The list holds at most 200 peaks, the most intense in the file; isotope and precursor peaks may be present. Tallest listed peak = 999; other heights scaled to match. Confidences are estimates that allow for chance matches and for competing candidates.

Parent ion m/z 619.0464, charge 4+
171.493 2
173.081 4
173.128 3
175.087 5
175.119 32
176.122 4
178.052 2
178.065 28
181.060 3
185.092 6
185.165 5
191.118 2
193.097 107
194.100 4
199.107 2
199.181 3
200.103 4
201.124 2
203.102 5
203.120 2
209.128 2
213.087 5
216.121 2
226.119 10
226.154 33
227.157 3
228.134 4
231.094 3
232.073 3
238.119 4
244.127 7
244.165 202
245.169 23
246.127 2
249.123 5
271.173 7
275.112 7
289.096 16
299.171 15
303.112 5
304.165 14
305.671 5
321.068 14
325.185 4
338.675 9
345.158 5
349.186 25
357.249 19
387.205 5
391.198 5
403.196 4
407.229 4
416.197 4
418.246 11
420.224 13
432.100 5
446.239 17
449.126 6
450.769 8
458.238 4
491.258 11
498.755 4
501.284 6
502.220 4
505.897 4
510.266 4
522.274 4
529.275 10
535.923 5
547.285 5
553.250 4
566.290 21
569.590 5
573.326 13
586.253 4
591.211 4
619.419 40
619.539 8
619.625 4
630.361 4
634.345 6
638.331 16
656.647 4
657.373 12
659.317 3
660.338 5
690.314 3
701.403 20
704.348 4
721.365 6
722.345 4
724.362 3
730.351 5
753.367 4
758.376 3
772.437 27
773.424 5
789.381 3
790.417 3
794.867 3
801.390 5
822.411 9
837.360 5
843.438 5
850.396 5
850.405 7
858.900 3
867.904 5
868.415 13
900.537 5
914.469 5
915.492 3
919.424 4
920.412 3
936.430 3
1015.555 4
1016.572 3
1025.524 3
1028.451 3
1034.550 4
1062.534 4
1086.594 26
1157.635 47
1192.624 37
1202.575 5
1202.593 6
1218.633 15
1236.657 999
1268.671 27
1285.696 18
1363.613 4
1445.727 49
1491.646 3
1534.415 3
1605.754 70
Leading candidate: [+57.0215]-YKAAFTEC[+57.0215]C[+57.0215]QAADKAAC[+57.0215]LLPK [weak] or YK[+57.0215]AAFTEC[+57.0215]C[+57.0215]QAADKAAC[+57.0215]LLPK [very weak]
Too few site-determining ions to place the modification firmly.
Assigned peaks for the first candidate:
244.165,y2
357.249,y3
630.361,y5
701.403,y6
772.437,y7
900.537,y8
450.769,y8(2+)
1015.555,y9
1086.594,y10
1157.635,y11
1285.696,y12
1445.727,y13
1605.754,y14
535.923,y14(3+)
867.904,y15(2+)
349.186,b2
420.224,b3
491.258,b4
638.331,b5
868.415,b7
1028.451,b8
226.154,y2-18
1268.671,y12-17
634.345,y12-18(2+)
794.867,y14-17(2+)
858.900,y15-18(2+)
403.196,b3-17
721.365,b6-18
722.345,b6-17
850.405,b7-18
193.097,a1
303.112,int AAC[+57.0215]
345.158,int AC[+57.0215]L
387.205,int C[+57.0215]LL
391.198,int AAFT
416.197,int AAC[+57.0215]L
418.246,int KAAF
449.126,int C[+57.0215]C[+57.0215]Q
194.100,a1 M+1
227.157,y2-18 M+1
245.169,y2 M+1

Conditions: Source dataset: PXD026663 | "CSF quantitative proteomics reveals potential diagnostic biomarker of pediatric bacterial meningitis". Organism of origin: Homo sapiens. Recorded for this sample: material: cerebrospinal fluid. Enzyme used for proteolysis: trypsin. Data were collected on Q Exactive. Fragment m/z values are singly charged equivalents where a charge could be assigned, and as recorded otherwise.